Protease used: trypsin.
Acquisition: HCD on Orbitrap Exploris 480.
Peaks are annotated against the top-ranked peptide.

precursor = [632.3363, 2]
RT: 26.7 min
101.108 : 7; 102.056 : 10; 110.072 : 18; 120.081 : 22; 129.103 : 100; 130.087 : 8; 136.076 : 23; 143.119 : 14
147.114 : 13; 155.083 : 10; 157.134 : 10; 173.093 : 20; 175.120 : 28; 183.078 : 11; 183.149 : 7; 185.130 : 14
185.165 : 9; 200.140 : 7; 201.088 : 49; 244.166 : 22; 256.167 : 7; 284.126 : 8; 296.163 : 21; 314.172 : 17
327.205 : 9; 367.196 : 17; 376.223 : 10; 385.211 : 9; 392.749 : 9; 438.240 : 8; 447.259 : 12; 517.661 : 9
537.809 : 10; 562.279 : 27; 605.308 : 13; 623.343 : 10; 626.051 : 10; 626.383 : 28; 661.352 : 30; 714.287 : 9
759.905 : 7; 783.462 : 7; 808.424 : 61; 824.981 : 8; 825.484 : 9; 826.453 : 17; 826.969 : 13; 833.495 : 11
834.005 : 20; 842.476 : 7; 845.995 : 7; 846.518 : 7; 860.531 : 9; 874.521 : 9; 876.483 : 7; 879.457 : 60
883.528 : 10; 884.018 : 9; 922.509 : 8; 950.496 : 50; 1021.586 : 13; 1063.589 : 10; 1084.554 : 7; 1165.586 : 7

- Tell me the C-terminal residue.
  Lysine, i.e. K.

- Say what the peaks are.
  129.103 (y1-18); 808.424 (y7); 879.457 (y8); 950.496 (y9); 201.088 (b2); 661.352 (y6); 562.279 (y5); 120.081 (imm. F); 296.163 (b3-18); 173.093 (a2); 314.172 (b3); 367.196 (b4-18); 185.130 (int. AL); 147.114 (y1); 447.259 (y4); 183.078 (b2-18); 157.134 (int. AL-28); 102.056 (a1); 376.223 (y3); 1063.589 (y10); 327.205 (int. ALAA); 385.211 (b4); 130.087 (y1-17); 438.240 (b5-18); 256.167 (int. ALA); 101.108 (imm. K)

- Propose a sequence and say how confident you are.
  EALAAFVDATQK
ID confidence: 99%
Also possible: n/a

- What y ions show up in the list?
  y1, y3, y4, y5, y6, y7, y8, y9 and y10.

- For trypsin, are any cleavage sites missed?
  None were missed.

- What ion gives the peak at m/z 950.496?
  The identity of the m/z 950.496 peak is y9: the last 9 residues (AAFVDATQK), charge 1+.